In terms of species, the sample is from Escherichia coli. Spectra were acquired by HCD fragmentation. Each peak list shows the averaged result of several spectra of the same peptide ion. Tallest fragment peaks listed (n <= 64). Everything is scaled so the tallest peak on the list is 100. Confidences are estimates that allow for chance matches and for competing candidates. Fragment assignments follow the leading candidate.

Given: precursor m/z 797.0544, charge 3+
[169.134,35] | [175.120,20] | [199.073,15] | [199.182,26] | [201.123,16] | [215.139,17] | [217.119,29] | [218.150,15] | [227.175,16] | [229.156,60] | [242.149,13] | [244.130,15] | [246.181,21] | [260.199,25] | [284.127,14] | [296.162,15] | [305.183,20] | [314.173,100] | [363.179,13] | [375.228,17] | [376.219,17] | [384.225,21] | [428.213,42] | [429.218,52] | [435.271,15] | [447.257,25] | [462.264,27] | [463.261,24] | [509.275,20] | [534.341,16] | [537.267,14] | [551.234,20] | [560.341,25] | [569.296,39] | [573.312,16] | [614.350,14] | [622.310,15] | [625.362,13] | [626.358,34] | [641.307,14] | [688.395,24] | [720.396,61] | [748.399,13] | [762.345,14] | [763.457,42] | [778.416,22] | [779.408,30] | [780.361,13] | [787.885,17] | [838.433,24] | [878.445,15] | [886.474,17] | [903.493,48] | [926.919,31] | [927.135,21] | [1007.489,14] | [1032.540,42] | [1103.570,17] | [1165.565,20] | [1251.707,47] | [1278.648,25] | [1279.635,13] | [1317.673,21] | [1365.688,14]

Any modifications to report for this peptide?
Yes. Modification entry: glutathionylation on C7.

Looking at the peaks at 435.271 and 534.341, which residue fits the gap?
Spacing 99.070 -> valine (V), residue mass 99.068.

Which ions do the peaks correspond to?
a2 (199.182); y2-NH3 (201.123); y2 (218.150); b2 (227.175); y3 (305.183); y4 (376.219); int(QLAA) (384.225); b4 (435.271); y5 (447.257); b5 (534.341); y6 (560.341); y7 (688.395); y9-NH3 (886.474); y9 (903.493); y10 (1032.540); y11 (1103.570)

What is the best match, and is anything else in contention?
LIAHVGC(gsh)VSTAESQQLAASAK
Posterior probability: 99%

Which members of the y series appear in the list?
y2, y3, y4, y5, y6, y7, y9, y10 and y11.

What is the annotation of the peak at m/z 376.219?
The signal at m/z 376.219 corresponds to y4, namely the last 4 residues (ASAK), charge 1+.

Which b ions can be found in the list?
b2, b4 and b5.